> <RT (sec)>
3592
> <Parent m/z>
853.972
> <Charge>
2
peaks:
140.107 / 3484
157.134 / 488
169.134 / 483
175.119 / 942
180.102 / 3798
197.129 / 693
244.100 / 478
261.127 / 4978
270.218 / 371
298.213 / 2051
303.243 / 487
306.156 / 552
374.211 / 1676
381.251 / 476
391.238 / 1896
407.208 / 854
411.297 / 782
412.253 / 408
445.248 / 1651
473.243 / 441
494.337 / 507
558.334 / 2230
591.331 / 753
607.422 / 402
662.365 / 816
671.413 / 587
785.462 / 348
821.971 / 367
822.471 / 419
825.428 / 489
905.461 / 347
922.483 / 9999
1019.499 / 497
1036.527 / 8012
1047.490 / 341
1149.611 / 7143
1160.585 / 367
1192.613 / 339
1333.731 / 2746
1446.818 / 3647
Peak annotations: y1 175.119, y3 407.208, y4 591.331, y5 662.365, y6 825.428, y7 922.483, y8 1036.527, y9 1149.611, y10 1333.731, y11 1446.818, b2 261.127, b3 374.211, b4 558.334, b5 671.413, b6 785.462, y7-NH3 905.461, y8-NH3 1019.499, b2-CH4SO 197.129, b4-CH4SO 494.337, b5-CH4SO 607.422, precursor-CH4SO^2 821.971, int(LK[+56.0262]-CO) 270.218, int(LK[+56.0262]) 298.213, int(LK[+56.0262]L) 411.297, int(M[+15.9949]LK[+56.0262]) 445.248, precursor-CH4SO^2 M+1 822.471
Sequences that fit:
1. IM[+15.9949]LK[+56.0262]LNPYAK[+56.0262]TMR - 90%
Chemical formula: C77H131N19O20S2; Calculated monoisotopic mass: 1705.9259 Da; Explained intensity: 79%; Bonds covered: 10 of 12; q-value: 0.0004; From protein: Large ribosomal subunit protein uL4 (RPL4, P36578); Residues: 324-336; Protein's organism: Homo sapiens; Measured neutral mass: 1705.929 Da

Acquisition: Sample: Homo sapiens. Recorded for this sample: strain: U2OS; material: cells (histone gel bands from total extract). Protease: trypsin. Measured on Q Exactive HF (HCD).